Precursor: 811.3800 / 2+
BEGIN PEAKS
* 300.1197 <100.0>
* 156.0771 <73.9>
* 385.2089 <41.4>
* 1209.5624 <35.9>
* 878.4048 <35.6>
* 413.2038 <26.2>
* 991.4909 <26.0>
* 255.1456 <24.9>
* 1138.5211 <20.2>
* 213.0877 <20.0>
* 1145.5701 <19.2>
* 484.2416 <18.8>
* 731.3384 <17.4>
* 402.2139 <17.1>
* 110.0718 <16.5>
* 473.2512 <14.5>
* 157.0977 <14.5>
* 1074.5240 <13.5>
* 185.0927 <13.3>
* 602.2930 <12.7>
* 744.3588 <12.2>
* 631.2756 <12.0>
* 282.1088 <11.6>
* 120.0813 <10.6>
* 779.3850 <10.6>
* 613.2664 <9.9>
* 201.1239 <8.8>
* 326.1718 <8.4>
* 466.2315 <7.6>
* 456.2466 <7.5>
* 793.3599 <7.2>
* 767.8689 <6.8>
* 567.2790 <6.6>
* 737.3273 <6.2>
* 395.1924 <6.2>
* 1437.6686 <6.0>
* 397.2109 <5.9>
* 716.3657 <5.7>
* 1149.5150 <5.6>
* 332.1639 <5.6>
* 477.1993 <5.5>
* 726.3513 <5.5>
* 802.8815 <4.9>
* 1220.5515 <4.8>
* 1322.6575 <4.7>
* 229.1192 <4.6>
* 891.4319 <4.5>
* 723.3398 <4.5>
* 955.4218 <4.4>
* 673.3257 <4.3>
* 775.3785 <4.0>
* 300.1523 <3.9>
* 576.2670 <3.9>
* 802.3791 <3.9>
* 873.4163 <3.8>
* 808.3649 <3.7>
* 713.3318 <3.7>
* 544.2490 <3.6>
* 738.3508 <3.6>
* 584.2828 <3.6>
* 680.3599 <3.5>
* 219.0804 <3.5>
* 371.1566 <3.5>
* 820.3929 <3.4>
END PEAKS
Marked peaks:
156.0771	y1 +H
255.1456	y2 +V
402.2139	y3 +F
473.2512	y4 +A
602.2930	y5 +E
731.3384	y6 +E
878.4048	y7 +F
991.4909	y8 +L
1138.5211	y9 +M[Oxidation]
1209.5624	y10 +A
1322.6575	y11 +I
1437.6686	y12 +D
767.8689	y13^2+ +P
185.0927	b2 +SP
300.1197	b3 +D
413.2038	b4 +I
484.2416	b5 +A
631.2756	b6 +M[Oxidation]
744.3588	b7 +L
891.4319	b8 +F
1149.5150	b10 +EE
1220.5515	b11 +A
584.2828	y5-18
713.3318	y6-18
1074.5240	y9-64
1145.5701	y10-64
282.1088	b3-18
395.1924	b4-18
466.2315	b5-18
567.2790	b6-64
613.2664	b6-18
680.3599	b7-64
726.3513	b7-18
873.4163	b8-18
157.0977	a2
385.2089	a4
456.2466	a5
716.3657	a7
779.3850	parent-64^2+
802.3791	parent-18^2+
201.1239	internal DI-28
213.0877	internal PD
219.0804	internal AM[Oxidation]
229.1192	internal DI
326.1718	internal PDI
332.1639	internal IAM[Oxidation]
397.2109	internal PDIA
477.1993	internal FEEA
110.0718	imm(H)
120.0813	imm(F)
802.8815	parent-18^2+ isotope
Hits:
  SPDIAM[Oxidation]LFEEAFVH: 90%
Chemical formula: C74H108N16O23S; Theoretical neutral mass: 1620.7494 Da; Bonds covered: 13 of 13; Protein match: U3 small nucleolar RNA-associated protein 6 homolog (UTP6, Q9NYH9); Position in protein: 418-431; Species: Homo sapiens; Measured neutral mass: 1620.745 Da; Order not shown by the fragments: none

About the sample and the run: Organism(s): Homo sapiens. Fragmentation was carried out by HCD.